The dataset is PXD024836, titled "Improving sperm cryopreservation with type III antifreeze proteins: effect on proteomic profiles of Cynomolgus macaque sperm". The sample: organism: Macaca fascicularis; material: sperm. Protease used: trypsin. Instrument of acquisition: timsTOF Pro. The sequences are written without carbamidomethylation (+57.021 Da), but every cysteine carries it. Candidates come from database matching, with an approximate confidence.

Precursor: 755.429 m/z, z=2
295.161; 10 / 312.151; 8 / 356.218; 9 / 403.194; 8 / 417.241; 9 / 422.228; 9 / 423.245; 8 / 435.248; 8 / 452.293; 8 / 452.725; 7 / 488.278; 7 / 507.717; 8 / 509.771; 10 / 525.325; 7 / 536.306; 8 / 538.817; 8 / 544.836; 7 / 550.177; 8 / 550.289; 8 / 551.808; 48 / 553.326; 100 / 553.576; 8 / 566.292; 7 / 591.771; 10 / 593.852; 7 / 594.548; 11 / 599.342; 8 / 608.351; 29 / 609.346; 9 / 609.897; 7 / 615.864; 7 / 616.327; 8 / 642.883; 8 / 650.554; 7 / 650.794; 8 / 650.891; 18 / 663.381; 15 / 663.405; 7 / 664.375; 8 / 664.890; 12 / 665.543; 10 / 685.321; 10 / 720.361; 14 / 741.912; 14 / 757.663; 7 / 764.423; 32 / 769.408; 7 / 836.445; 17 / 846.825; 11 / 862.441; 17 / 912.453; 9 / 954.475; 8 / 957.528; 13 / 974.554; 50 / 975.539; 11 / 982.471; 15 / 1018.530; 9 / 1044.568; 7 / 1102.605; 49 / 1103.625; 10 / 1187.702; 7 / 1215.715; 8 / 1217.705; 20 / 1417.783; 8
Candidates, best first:
  KLPDVPNPLQILY - 99%
PTMs: none
Calculated mass: 1508.8603 Da
Share of listed intensity explained: 46%
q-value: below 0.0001
Marked peaks: 295.161 [y2], 312.151 [internal PDV], 422.228 [b8-H2O++], 536.306 [y4], 550.289 [internal PNPLQ], 551.808 [b10++], 553.326 [b5], 599.342 [b11-H2O++], 608.351 [b11++], 664.890 [b12++], 764.423 [b7], 957.528 [y8], 974.554 [b9], 1102.605 [b10], 1187.702 [a11], 1215.715 [b11]